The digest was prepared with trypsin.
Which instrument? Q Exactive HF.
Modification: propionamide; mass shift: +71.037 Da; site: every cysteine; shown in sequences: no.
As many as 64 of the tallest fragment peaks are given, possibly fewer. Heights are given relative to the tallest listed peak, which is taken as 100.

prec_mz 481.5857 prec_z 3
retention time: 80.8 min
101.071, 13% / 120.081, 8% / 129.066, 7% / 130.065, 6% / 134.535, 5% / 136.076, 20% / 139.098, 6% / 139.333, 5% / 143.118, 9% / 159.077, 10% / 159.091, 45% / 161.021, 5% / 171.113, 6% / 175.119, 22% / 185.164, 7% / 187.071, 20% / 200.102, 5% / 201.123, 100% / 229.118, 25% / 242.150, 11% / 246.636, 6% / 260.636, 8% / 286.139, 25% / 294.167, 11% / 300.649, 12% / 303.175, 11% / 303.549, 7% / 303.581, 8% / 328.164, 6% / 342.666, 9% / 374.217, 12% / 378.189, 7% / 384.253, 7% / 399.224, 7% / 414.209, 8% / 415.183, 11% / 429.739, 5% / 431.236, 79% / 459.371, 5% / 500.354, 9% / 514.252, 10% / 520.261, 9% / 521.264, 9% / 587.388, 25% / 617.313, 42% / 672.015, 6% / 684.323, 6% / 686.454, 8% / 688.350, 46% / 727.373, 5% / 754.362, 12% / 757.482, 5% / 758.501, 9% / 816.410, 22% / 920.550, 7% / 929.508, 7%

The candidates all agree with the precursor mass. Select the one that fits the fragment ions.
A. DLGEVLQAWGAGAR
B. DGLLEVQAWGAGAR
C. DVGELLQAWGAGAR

DLGEVLQAWGAGAR, option A. The number of matched b and y ions is 11 for A, 9 for B and 9 for C.

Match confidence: near certain, 99%
Interpreted peaks: 175.119 y1; 303.175 y3; 374.217 y4; 431.236 y5; 617.313 y6; 688.350 y7; 816.410 y8; 229.118 b2; 286.139 b3; 415.183 b4; 514.252 b5; 414.209 y5-17; 300.649 y6-17^2; 201.123 a2; 129.066 internal GA; 143.118 internal LG-28; 159.077 internal GE-28; 171.113 internal LG; 187.071 internal GE; 200.102 internal QA; 242.150 internal LQ; 399.224 internal LGEV; 101.071 immonium Q; 159.091 immonium W